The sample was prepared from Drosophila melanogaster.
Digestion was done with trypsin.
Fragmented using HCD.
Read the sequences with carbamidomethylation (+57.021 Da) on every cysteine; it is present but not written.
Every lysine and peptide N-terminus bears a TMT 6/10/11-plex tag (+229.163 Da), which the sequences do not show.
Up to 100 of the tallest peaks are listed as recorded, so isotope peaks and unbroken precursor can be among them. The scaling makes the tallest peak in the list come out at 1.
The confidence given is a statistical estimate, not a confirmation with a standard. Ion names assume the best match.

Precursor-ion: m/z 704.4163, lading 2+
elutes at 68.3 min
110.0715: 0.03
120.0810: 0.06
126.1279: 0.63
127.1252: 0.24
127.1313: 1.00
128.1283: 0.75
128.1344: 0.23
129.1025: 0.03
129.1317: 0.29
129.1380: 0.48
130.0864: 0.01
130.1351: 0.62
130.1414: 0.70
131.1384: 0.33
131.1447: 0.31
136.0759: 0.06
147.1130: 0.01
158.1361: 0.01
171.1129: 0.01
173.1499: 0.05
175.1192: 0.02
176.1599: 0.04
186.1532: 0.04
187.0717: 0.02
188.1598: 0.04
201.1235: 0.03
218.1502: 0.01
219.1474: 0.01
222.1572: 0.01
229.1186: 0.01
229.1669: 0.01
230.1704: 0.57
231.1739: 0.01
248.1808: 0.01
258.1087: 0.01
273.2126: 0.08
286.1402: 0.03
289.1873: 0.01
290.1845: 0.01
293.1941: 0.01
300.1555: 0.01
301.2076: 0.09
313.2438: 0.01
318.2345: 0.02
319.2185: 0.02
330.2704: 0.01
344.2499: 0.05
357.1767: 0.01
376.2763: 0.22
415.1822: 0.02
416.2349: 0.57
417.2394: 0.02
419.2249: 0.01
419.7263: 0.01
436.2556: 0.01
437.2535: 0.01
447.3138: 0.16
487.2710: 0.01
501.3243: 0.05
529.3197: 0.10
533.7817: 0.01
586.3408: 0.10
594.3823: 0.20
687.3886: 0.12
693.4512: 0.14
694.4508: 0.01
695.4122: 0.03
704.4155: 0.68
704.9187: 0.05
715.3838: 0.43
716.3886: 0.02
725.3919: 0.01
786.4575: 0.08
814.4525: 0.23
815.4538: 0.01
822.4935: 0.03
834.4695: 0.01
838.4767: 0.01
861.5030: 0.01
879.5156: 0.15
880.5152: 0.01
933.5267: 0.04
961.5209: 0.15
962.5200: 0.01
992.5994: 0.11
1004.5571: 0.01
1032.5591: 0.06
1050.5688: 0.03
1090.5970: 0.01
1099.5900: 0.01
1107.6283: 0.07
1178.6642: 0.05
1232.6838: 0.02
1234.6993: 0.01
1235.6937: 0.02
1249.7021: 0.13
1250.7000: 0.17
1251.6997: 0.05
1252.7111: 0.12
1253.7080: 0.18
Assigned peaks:
376.2763  y1
447.3138  y2
594.3823  y3
693.4512  y4
822.4935  y5
879.5156  y6
992.5994  y7
1107.6283  y8
301.2076  b1
416.2349  b2
529.3197  b3
586.3408  b4
715.3838  b5
814.4525  b6
961.5209  b7
1032.5591  b8
861.5030  y6-H2O
1090.5970  y8-NH3
273.2126  a1
501.3243  a3
687.3886  a5
786.4575  a6
933.5267  a7
1004.5571  a8
695.4122  precursor-H2O++
704.4155  precursor++
171.1129  internal IG
187.0717  internal GE
201.1235  internal DI-CO
229.1186  internal DI
286.1402  internal DIG
300.1555  internal IGE
415.1822  internal DIGE
120.0810  imm F
230.1704  intact tag
126.1279  reporter ion
127.1252  reporter ion
127.1313  reporter ion
128.1283  reporter ion
128.1344  reporter ion
129.1317  reporter ion
129.1380  reporter ion
130.1351  reporter ion
130.1414  reporter ion
131.1384  reporter ion
131.1447  reporter ion
231.1739  intact tag iso1
417.2394  b2 iso1
694.4508  y4 iso1
704.9187  precursor++ iso1
716.3886  b5 iso1
815.4538  b6 iso1
880.5152  y6 iso1
962.5200  b7 iso1
Proposed sequence: ADIGEVFAK, 99%
Matched intensity: 88%
Bonds covered: 8 of 8